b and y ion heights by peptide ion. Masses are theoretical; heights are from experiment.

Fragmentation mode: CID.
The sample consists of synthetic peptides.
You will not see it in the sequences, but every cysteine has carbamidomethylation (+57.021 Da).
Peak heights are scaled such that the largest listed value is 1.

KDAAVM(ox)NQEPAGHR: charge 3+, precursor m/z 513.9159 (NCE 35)
158.087 -> 0.01 (b3++), 175.119 -> 0.06 (y1), 185.103 -> 0.03 (y3++), 193.605 -> 0.01 (b4++), 243.140 -> 0.02 (b5++), 244.129 -> 0.03 (b2),
269.148 -> 0.24 (y5++), 312.178 -> 0.01 (y2), 315.166 -> 0.05 (b3), 316.657 -> 0.01 (b6++), 333.670 -> 0.02 (y6++), 369.199 -> 0.06 (y3),
386.203 -> 0.08 (b4), 397.699 -> 0.07 (y7++), 437.708 -> 0.13 (b8++), 440.236 -> 0.12 (y4), 485.272 -> 0.33 (b5), 502.229 -> 0.81 (b9++),
537.289 -> 1.00 (y5), 550.756 -> 0.03 (b10++), 586.274 -> 0.01 (b11++), 614.785 -> 0.08 (b12++), 632.307 -> 0.13 (b6), 648.809 -> 0.06 (y12++),
666.332 -> 0.13 (y6), 683.314 -> 0.07 (b13++), 706.323 -> 0.38 (y13++), 746.350 -> 0.05 (b7), 794.390 -> 0.02 (y7), 874.409 -> 0.04 (b8),
908.433 -> 0.03 (y8), 1003.451 -> 0.09 (b9), 1100.504 -> 0.01 (b10)

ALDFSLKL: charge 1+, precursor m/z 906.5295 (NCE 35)
260.197 -> 0.06 (y2), 300.155 -> 0.12 (b3), 373.281 -> 0.15 (y3), 447.224 -> 0.10 (b4), 460.313 -> 0.18 (y4), 534.256 -> 0.73 (b5),
607.381 -> 0.83 (y5), 647.340 -> 1.00 (b6), 722.408 -> 0.24 (y6), 775.435 -> 0.40 (b7), 835.492 -> 0.02 (y7)

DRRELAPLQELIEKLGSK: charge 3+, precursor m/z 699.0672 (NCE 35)
202.629 -> 0.01 (y4++), 214.622 -> 0.01 (b3++), 234.145 -> 0.01 (y2), 272.135 -> 0.01 (b2), 279.143 -> 0.02 (b4++), 291.166 -> 0.04 (y3),
331.198 -> 0.01 (y6++), 335.685 -> 0.01 (b5++), 371.204 -> 0.04 (b6++), 404.250 -> 0.06 (y4), 419.730 -> 0.01 (b7++), 428.236 -> 0.02 (b3),
444.282 -> 0.01 (y8++), 476.272 -> 0.03 (b8++), 532.345 -> 0.06 (y5), 540.301 -> 0.08 (b9++), 557.279 -> 0.01 (b4), 572.832 -> 0.01 (y10++),
604.823 -> 0.13 (b10++), 629.374 -> 0.03 (y11++), 661.365 -> 1.00 (b11++), 661.388 -> 1.00 (y6), 670.363 -> 0.04 (b5), 677.901 -> 0.06 (y12++),
713.419 -> 0.01 (y13++), 717.907 -> 0.14 (b12++), 741.400 -> 0.03 (b6), 774.472 -> 0.09 (y7), 782.428 -> 0.33 (b13++), 834.483 -> 0.02 (y15++),
838.453 -> 0.05 (b7), 846.476 -> 0.32 (b14++), 887.556 -> 0.06 (y8), 903.018 -> 0.12 (b15++), 912.533 -> 0.02 (y16++), 931.528 -> 0.11 (b16++),
951.537 -> 0.02 (b8), 975.044 -> 0.15 (b17++), 990.584 -> 0.01 (y17++), 1016.599 -> 0.04 (y9), 1079.596 -> 0.01 (b9), 1144.657 -> 0.01 (y10),
1208.638 -> 0.01 (b10), 1257.741 -> 0.01 (y11), 1321.722 -> 0.01 (b11), 1354.794 -> 0.01 (y12), 1425.831 -> 0.01 (y13), 1434.806 -> 0.01 (b12),
1538.915 -> 0.01 (y14), 1563.849 -> 0.01 (b13), 1667.958 -> 0.01 (y15)

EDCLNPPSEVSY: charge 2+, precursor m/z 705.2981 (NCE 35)
245.077 -> 0.01 (b2), 269.113 -> 0.02 (y2), 368.182 -> 0.01 (y3), 405.107 -> 0.01 (b3), 497.224 -> 0.01 (y4), 518.192 -> 0.02 (b4),
584.256 -> 0.01 (y5), 632.234 -> 0.76 (b5), 681.309 -> 0.03 (y6), 729.287 -> 0.01 (b6), 778.362 -> 1.00 (y7), 826.340 -> 0.01 (b7),
892.405 -> 0.03 (y8), 913.372 -> 0.02 (b8), 1005.489 -> 0.01 (y9), 1042.415 -> 0.01 (b9), 1141.483 -> 0.03 (b10), 1165.519 -> 0.01 (y10),
1228.515 -> 0.01 (b11), 1280.546 -> 0.01 (y11)

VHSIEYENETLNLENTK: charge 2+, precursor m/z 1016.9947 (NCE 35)
324.167 -> 0.11 (b3), 362.203 -> 0.21 (y3), 437.251 -> 0.06 (b4), 466.756 -> 0.01 (y8++), 486.725 -> 0.01 (b8++), 491.246 -> 0.31 (y4),
531.277 -> 0.02 (y9++), 551.246 -> 0.01 (b9++), 566.293 -> 0.35 (b5), 588.299 -> 0.01 (y10++), 601.770 -> 0.01 (b10++), 604.330 -> 0.35 (y5),
658.312 -> 0.01 (b11++), 715.333 -> 0.02 (b12++), 718.373 -> 0.82 (y6), 729.357 -> 0.35 (b6), 734.352 -> 0.01 (y12++), 771.875 -> 0.03 (b13++),
798.873 -> 0.02 (y13++), 831.457 -> 0.45 (y7), 836.397 -> 0.02 (b14++), 855.415 -> 0.02 (y14++), 858.399 -> 0.47 (b7), 893.418 -> 0.02 (b15++),
898.931 -> 0.03 (y15++), 932.505 -> 0.74 (y8), 943.942 -> 0.11 (b16++), 967.461 -> 0.66 (y16++), 972.442 -> 0.33 (b8), 1061.547 -> 0.32 (y9),
1101.485 -> 0.54 (b9), 1175.590 -> 0.82 (y10), 1202.532 -> 0.27 (b10), 1304.633 -> 0.71 (y11), 1315.616 -> 0.50 (b11), 1429.659 -> 0.32 (b12),
1467.696 -> 0.89 (y12), 1542.743 -> 0.37 (b13), 1596.739 -> 0.59 (y13), 1671.786 -> 0.29 (b14), 1709.823 -> 0.46 (y14), 1785.829 -> 0.08 (b15),
1796.855 -> 1.00 (y15), 1886.877 -> 0.02 (b16)

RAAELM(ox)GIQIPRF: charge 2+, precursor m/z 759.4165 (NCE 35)
299.183 -> 0.06 (b3), 322.187 -> 0.02 (y2), 373.187 -> 0.01 (b7++), 387.237 -> 0.01 (y6++), 415.748 -> 0.03 (y7++), 419.240 -> 0.23 (y3),
428.225 -> 0.49 (b4), 429.729 -> 0.01 (b8++), 489.266 -> 0.01 (y8++), 493.758 -> 0.02 (b9++), 532.324 -> 0.13 (y4), 541.309 -> 0.11 (b5),
550.300 -> 0.04 (b10++), 645.847 -> 0.86 (y11++), 660.383 -> 0.15 (y5), 676.877 -> 1.00 (b12++), 681.366 -> 0.08 (y12++), 688.345 -> 0.13 (b6),
745.366 -> 0.06 (b7), 773.467 -> 0.06 (y6), 830.488 -> 0.22 (y7), 858.450 -> 0.10 (b8), 977.524 -> 0.05 (y8), 986.509 -> 0.18 (b9),
1090.608 -> 0.44 (y9), 1099.593 -> 0.74 (b10), 1196.646 -> 0.02 (b11), 1219.650 -> 0.02 (y10), 1290.688 -> 0.04 (y11), 1352.747 -> 0.01 (b12),
1361.725 -> 0.13 (y12)

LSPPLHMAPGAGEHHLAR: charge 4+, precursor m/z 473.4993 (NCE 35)
166.105 -> 0.01 (y4+++), 175.119 -> 0.01 (y1), 201.123 -> 0.69 (b2), 246.156 -> 0.01 (y2), 248.653 -> 0.02 (y4++), 254.805 -> 0.01 (y6+++),
298.176 -> 0.01 (b3), 317.183 -> 0.08 (y5++), 323.190 -> 0.02 (b6++), 348.849 -> 0.35 (y10+++), 359.240 -> 0.02 (y3), 372.528 -> 0.02 (y11+++),
388.710 -> 0.01 (b7++), 395.229 -> 0.01 (b4), 410.215 -> 0.04 (y7++), 416.208 -> 0.03 (y12+++), 445.733 -> 0.05 (y8++), 461.895 -> 0.04 (y13+++),
465.899 -> 0.02 (b14+++), 496.299 -> 0.05 (y4), 499.590 -> 0.01 (y14+++), 522.770 -> 0.64 (y10++), 536.784 -> 0.01 (b11++), 549.280 -> 0.03 (b16+++),
558.289 -> 0.14 (y11++), 572.959 -> 0.01 (b17+++), 593.302 -> 1.00 (y17+++), 623.809 -> 0.09 (y12++), 629.816 -> 0.01 (b13++), 633.358 -> 0.02 (y5),
645.372 -> 0.01 (b6), 692.339 -> 0.02 (y13++), 748.881 -> 0.01 (y14++), 762.401 -> 0.01 (y6), 776.412 -> 0.01 (b7), 797.407 -> 0.03 (y15++),
819.422 -> 0.01 (y7), 847.449 -> 0.01 (b8), 890.459 -> 0.01 (y8), 947.481 -> 0.01 (y9), 1044.533 -> 0.01 (y10)

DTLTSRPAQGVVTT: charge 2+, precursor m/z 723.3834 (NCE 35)
217.082 -> 0.01 (b2), 221.113 -> 0.04 (y2), 320.182 -> 0.06 (y3), 330.166 -> 0.01 (b3), 386.203 -> 0.01 (b7++), 419.250 -> 0.01 (y4),
421.722 -> 0.01 (b8++), 431.214 -> 0.01 (b4), 464.764 -> 0.01 (y9++), 476.271 -> 0.03 (y5), 508.280 -> 0.01 (y10++), 514.262 -> 0.02 (b10++),
518.246 -> 0.01 (b5), 558.804 -> 0.01 (y11++), 563.796 -> 0.29 (b11++), 604.330 -> 0.15 (y6), 613.330 -> 0.50 (b12++), 615.346 -> 0.05 (y12++),
663.854 -> 1.00 (b13++), 665.870 -> 0.01 (y13++), 674.347 -> 0.20 (b6), 675.367 -> 0.05 (y7), 771.400 -> 0.01 (b7), 772.420 -> 0.18 (y8),
842.437 -> 0.09 (b8), 928.521 -> 0.03 (y9), 970.495 -> 0.11 (b9), 1015.553 -> 0.04 (y10), 1027.517 -> 0.03 (b10), 1116.601 -> 0.03 (y11),
1126.585 -> 0.40 (b11), 1225.654 -> 0.34 (b12), 1229.685 -> 0.01 (y12), 1326.701 -> 0.01 (b13)

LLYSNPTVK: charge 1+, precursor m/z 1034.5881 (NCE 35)
347.229 -> 0.07 (y3), 390.239 -> 0.02 (b3), 444.282 -> 1.00 (y4), 477.271 -> 0.05 (b4), 558.325 -> 0.16 (y5), 591.314 -> 0.13 (b5),
645.357 -> 0.37 (y6), 688.366 -> 0.02 (b6), 789.414 -> 0.05 (b7), 808.420 -> 0.45 (y7), 888.483 -> 0.39 (b8), 921.504 -> 0.08 (y8)

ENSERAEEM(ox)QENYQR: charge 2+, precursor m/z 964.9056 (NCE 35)
303.178 -> 0.03 (y2), 466.241 -> 0.05 (y3), 580.284 -> 0.53 (y4), 616.269 -> 0.20 (b5), 687.306 -> 0.06 (b6), 709.326 -> 0.06 (y5),
732.289 -> 0.02 (b12++), 735.326 -> 0.42 (y11++), 799.847 -> 0.07 (y12++), 813.820 -> 0.03 (b13++), 816.348 -> 0.56 (b7), 837.385 -> 0.14 (y6),
843.363 -> 0.04 (y13++), 877.850 -> 0.03 (b14++), 900.384 -> 1.00 (y14++), 945.391 -> 0.49 (b8), 984.420 -> 0.30 (y7), 1092.426 -> 0.08 (b9),
1113.463 -> 0.37 (y8), 1220.485 -> 0.04 (b10), 1242.505 -> 0.08 (y9), 1313.543 -> 0.15 (y10), 1349.527 -> 0.28 (b11), 1463.570 -> 0.04 (b12),
1598.686 -> 0.02 (y12), 1626.634 -> 0.05 (b13), 1754.692 -> 0.11 (b14)

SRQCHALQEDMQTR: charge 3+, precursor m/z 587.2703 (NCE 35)
175.119 -> 0.02 (y1), 186.603 -> 0.01 (b3++), 202.616 -> 0.01 (y3++), 244.140 -> 0.03 (b2), 268.136 -> 0.01 (y4++), 276.167 -> 0.08 (y2),
325.650 -> 0.03 (y5++), 335.148 -> 0.57 (b5++), 370.666 -> 1.00 (b6++), 372.199 -> 0.07 (b3), 404.225 -> 0.11 (y3), 427.208 -> 0.70 (b7++),
454.201 -> 0.09 (y7++), 491.238 -> 0.78 (b8++), 510.743 -> 0.05 (y8++), 532.230 -> 0.17 (b4), 535.266 -> 0.43 (y4), 546.261 -> 0.13 (y9++),
555.759 -> 0.56 (b9++), 613.273 -> 0.44 (b10++), 614.791 -> 0.09 (y10++), 650.293 -> 0.42 (y5), 669.289 -> 0.36 (b5), 678.793 -> 0.06 (b11++),
694.806 -> 0.03 (y11++), 740.326 -> 0.26 (b6), 742.822 -> 0.08 (b12++), 779.335 -> 0.72 (y6), 793.346 -> 0.05 (b13++), 853.410 -> 0.20 (b7),
907.394 -> 0.69 (y7), 981.468 -> 0.02 (b8), 1020.478 -> 0.32 (y8), 1091.515 -> 0.10 (y9), 1110.511 -> 0.01 (b9), 1225.538 -> 0.01 (b10),
1228.574 -> 0.01 (y10), 1356.578 -> 0.01 (b11)

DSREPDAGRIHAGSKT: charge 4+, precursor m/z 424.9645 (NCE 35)
120.066 -> 0.01 (y1), 168.100 -> 0.01 (y3++), 180.087 -> 0.01 (b3++), 203.066 -> 0.04 (b2), 232.129 -> 0.04 (y5++), 238.470 -> 0.01 (y7+++),
244.609 -> 0.02 (b4++), 248.160 -> 0.02 (y2), 293.135 -> 0.11 (b5++), 300.659 -> 0.02 (y6++), 309.510 -> 0.01 (y9+++), 333.189 -> 0.36 (y10+++),
335.193 -> 0.02 (y3), 350.648 -> 0.09 (b6++), 357.201 -> 0.02 (y7++), 359.167 -> 0.02 (b3), 366.516 -> 0.03 (b10+++), 371.532 -> 0.01 (y11+++),
386.167 -> 0.64 (b7++), 403.883 -> 1.00 (y12+++), 412.202 -> 0.25 (b11+++), 435.881 -> 0.02 (b12+++), 446.897 -> 0.01 (y13+++), 454.888 -> 0.08 (b13+++),
463.251 -> 0.06 (y5), 463.762 -> 0.29 (y9++), 483.899 -> 0.03 (b14+++), 488.210 -> 0.32 (b4), 492.728 -> 0.11 (b9++), 498.931 -> 0.54 (y14+++),
499.281 -> 0.54 (y10++), 526.597 -> 0.38 (b15+++), 527.941 -> 0.11 (y15+++), 549.270 -> 0.06 (b10++), 556.794 -> 0.20 (y11++), 585.263 -> 0.04 (b5),
600.310 -> 0.01 (y6), 605.320 -> 0.04 (y12++), 617.800 -> 0.15 (b11++), 653.318 -> 0.01 (b12++), 681.829 -> 0.01 (b13++), 700.290 -> 0.11 (b6),
713.394 -> 0.01 (y7), 725.345 -> 0.01 (b14++), 747.892 -> 0.01 (y14++), 771.327 -> 0.01 (b7), 789.393 -> 0.01 (b15++), 791.408 -> 0.01 (y15++),
828.348 -> 0.01 (b8), 869.495 -> 0.01 (y8), 926.517 -> 0.01 (y9), 997.554 -> 0.01 (y10)

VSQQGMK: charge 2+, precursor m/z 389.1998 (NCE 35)
147.113 -> 0.12 (y1), 187.108 -> 0.35 (b2), 232.120 -> 0.03 (y4++), 278.153 -> 0.08 (y2), 296.150 -> 0.15 (y5++), 315.166 -> 0.06 (b3),
335.175 -> 0.18 (y3), 339.666 -> 0.16 (y6++), 443.225 -> 0.06 (b4), 463.233 -> 0.23 (y4), 500.246 -> 0.09 (b5), 591.292 -> 1.00 (y5),
631.287 -> 0.13 (b6), 678.324 -> 0.85 (y6)